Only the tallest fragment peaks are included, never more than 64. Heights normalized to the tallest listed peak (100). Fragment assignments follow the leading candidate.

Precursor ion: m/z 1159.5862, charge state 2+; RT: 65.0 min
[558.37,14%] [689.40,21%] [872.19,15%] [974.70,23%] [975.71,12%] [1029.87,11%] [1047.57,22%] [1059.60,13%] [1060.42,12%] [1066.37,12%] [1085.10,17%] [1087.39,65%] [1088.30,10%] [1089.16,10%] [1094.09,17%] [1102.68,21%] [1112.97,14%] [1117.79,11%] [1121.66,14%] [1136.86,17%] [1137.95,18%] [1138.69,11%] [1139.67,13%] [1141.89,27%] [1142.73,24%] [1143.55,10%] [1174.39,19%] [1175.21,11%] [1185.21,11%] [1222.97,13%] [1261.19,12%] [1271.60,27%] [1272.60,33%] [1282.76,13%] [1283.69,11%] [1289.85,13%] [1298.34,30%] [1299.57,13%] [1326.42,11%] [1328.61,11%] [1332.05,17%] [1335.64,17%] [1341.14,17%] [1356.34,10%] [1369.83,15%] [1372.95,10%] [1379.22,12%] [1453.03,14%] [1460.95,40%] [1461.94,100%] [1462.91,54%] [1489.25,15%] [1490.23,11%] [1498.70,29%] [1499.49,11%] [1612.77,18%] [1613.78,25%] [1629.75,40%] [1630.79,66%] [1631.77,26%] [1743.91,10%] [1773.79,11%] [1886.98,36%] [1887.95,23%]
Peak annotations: [(1059.60, "y(10)"), (1271.60, "y(12)"), (1629.75, "y(15)"), (872.19, "y(16)++"), (689.40, "b(6)"), (1047.57, "b(9)"), (1773.79, "b(16)"), (1886.98, "b(17)"), (1612.77, "y(15)-NH3"), (558.37, "b(5)-H2O"), (1887.95, "b(17) isotope")]
Proposed peptide: SFLLDLPNFPDLSKADINGQN
ID confidence: 0.90
Modifications: none | Calculated monoisotopic mass: 2317.1590 Da | Bond coverage: 6 of 20 | From protein: Isthmin-1 (Ism1, A2ATD1) | Position in protein: 92-112 | Precursor neutral mass: 2317.158 Da

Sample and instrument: The sample originates from Mus musculus. Sample details: material: purified recombinant protein (ISM1-His); genotype: recombinant His-tagged Ism1; method: LC-MS, 6220 time-of-flight. Peptides were produced with trypsin as the protease. Dissociation method: CID. Low-resolution MS/MS; allow 0.5 m/z on fragment masses.